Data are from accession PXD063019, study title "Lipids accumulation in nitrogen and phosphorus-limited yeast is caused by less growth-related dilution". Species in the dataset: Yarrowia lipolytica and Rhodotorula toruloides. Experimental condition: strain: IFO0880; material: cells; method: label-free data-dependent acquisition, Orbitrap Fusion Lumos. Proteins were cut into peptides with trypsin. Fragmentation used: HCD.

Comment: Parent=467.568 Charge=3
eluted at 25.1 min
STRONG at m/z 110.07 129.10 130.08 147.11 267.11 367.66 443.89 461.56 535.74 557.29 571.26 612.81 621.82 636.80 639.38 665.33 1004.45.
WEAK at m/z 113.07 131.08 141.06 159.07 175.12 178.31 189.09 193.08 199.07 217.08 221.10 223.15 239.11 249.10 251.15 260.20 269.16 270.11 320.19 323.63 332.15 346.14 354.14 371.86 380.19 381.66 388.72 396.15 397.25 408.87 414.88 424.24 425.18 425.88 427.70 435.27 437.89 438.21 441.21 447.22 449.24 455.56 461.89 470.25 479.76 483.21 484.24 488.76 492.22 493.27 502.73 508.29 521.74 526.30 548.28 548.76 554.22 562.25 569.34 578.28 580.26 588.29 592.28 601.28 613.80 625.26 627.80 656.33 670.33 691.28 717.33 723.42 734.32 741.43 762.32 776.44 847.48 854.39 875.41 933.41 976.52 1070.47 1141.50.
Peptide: ASEHEAHLEHIK (confident)
PTMs: none; Elemental formula: C60H93N19O20; Monoisotopic mass: 1399.6844 Da; Bond coverage: 11 of 11; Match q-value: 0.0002; Neutral mass: 1399.682 Da
Peaks accounted for:
147.11	y1
260.20	y2
397.25	y3
526.30	y4
639.38	y5
320.19	y5++
776.44	y6
388.72	y6++
847.48	y7
424.24	y7++
976.52	y8
488.76	y8++
371.86	y9+++
621.82	y10++
414.88	y10+++
665.33	y11++
443.89	y11+++
159.07	b2
425.18	b4
554.22	b5
625.26	b6
762.32	b7
381.66	b7++
875.41	b8
438.21	b8++
1004.45	b9
502.73	b9++
1141.50	b10
571.26	b10++
627.80	b11++
129.10	y1-H2O
130.08	y1-NH3
508.29	y4-H2O
479.76	y8-H2O++
612.81	y10-H2O++
656.33	y11-H2O++
141.06	b2-H2O
270.11	b3-H2O
562.25	b10-H2O++
131.08	a2
734.32	a7
461.56	p-H2O+++
461.89	p-NH3+++
189.09	int SE-CO
199.07	int SE-H2O
217.08	int SE
223.15	int HL-CO
239.11	int EH-CO
249.10	int EH-H2O
251.15	int HL
267.11	int EH
354.14	int SEH
380.19	int HLE
396.15	int EHE
110.07	immonium H